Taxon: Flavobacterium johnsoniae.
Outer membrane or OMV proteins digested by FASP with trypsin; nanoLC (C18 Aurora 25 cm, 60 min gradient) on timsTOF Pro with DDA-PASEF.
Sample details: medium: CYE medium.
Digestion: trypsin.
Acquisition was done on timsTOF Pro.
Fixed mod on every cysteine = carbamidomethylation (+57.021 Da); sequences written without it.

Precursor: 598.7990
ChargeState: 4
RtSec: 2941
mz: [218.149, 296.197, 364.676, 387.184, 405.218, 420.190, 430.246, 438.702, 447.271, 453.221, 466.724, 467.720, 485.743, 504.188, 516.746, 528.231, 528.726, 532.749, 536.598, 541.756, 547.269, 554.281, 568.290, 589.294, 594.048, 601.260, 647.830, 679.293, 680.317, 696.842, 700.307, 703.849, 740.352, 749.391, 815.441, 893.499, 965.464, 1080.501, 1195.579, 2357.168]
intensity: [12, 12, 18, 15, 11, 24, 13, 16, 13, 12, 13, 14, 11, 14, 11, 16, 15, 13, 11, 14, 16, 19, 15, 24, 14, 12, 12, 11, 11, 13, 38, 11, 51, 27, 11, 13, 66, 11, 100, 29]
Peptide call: NDKHNFQLTVTGAPQWHNQR picked at isotope +1
P(correct): 30%
Fragment matches: y(9)(2+) = 547.269 | y(4) = 554.281 | p-H2O(4+) = 594.048 | y(5) = 740.352 | y(7) = 965.464 | b(9)-H2O = 1080.501